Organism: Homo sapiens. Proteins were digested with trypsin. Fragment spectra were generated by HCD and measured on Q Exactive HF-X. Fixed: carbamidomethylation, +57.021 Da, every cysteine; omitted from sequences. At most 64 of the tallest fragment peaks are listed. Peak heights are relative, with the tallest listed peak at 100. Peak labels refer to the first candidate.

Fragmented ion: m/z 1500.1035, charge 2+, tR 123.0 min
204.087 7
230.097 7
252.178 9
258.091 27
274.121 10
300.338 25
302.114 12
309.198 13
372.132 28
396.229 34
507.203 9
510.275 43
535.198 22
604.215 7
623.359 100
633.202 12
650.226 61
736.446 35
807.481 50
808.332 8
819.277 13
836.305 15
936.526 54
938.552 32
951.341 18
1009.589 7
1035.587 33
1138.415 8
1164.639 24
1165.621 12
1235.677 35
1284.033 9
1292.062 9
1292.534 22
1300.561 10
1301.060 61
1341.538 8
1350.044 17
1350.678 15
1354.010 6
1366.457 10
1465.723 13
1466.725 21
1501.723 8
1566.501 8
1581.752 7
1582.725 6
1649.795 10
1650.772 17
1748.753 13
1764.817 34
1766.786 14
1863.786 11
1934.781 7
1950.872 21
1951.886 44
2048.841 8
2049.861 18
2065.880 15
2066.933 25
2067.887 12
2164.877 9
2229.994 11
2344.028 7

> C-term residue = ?
R = arginine.

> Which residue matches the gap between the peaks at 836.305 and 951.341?
Gap: 115.036 | Match: aspartate (D) | Residue mass: 115.027

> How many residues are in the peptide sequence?
Number of residues: 25.

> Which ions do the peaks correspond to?
y2 252.178
y3 309.198
y4 396.229
y5 510.275
y6 623.359
y7 736.446
y8 807.481
y9 936.526
y10 1035.587
y11 1164.639
y12 1235.677
y13 1350.678
y14 1465.723
y18 2048.841
b2 302.114
b6 836.305
b7 951.341
y16-H3PO4 1649.795
y17-H3PO4 1764.817
y18-H3PO4 1950.872
y19-H3PO4 2065.880
y23-H3PO4^2 1300.561
b6-NH3 819.277
a2 274.121
internal PC-CO 230.097
internal PC 258.091
internal PCN 372.132
internal PCNY 535.198
internal PCNYD 650.226
y14 iso1 1466.725
y18-H3PO4 iso1 1951.886
y18 iso1 2049.861

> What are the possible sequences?
DWPCNYDWDS[Phospho]DDDAEVEAILNSGAR[Label:13C(6)]
Conf.: 90%

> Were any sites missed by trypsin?
Zero.

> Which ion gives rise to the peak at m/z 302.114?
m/z 302.114 is identified as b2, representing the first 2 residues (DW), charge 1+.

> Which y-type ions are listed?
y2, y3, y4, y5, y6, y7, y8, y9, y10, y11, y12, y13, y14 and y18.